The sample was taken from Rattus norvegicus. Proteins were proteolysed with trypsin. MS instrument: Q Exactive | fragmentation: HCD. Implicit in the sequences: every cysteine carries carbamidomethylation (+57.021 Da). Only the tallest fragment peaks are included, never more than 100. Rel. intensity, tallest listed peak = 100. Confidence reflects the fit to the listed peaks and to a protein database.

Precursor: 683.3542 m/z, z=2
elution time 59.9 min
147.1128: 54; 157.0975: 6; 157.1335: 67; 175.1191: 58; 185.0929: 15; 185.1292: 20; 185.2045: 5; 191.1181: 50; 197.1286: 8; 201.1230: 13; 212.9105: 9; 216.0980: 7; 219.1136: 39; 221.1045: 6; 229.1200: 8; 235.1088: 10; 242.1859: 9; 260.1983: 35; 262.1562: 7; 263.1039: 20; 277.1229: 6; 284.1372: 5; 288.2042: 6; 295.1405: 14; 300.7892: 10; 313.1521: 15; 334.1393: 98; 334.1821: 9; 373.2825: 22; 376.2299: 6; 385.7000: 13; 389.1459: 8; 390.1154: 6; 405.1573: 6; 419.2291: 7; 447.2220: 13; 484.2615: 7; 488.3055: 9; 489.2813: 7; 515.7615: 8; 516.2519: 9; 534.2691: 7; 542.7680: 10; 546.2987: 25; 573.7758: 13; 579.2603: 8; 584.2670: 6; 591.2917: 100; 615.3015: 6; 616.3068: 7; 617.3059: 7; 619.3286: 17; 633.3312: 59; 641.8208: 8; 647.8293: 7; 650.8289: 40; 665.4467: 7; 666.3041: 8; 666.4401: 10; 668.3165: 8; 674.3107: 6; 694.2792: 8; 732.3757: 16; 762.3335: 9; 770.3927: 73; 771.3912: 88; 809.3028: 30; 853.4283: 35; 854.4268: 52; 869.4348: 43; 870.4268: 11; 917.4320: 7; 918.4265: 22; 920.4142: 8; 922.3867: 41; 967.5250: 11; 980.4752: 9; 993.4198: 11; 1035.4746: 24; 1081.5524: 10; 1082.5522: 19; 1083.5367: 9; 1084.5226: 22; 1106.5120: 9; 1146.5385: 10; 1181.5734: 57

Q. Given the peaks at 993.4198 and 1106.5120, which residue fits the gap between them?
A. The gap comes to 113.0922. The residue that fits is leucine or isoleucine (L/I), residue mass 113.0841.

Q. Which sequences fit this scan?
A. ALPSQHEDDILK (prob. 99%)

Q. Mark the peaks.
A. y1 at 147.1128, a2 at 157.1335, b2 at 185.1292, y2-H2O at 242.1859, y2 at 260.1983, int(PSQ-H2O) at 295.1405, int(PSQ) at 313.1521, y3 at 373.2825, y4 at 488.3055, y9^2+ at 542.7680, y10^2+ at 591.2917, b6-NH3 at 617.3059, y11^2+ at 647.8293, int(PSQHED) at 694.2792, y6 at 732.3757, y7 at 869.4348, y8-NH3 at 980.4752, b9 at 993.4198, y9 at 1084.5226, b10 at 1106.5120, y10 at 1181.5734
Apparently also in the isolation window: AFDLM(ox)HSGNSIR (2+), giving y1 at 175.1191, b2 at 219.1136, y2 at 288.2042, b3 at 334.1393, b4 at 447.2220, y5 at 546.2987, y6 at 633.3312, y7 at 770.3927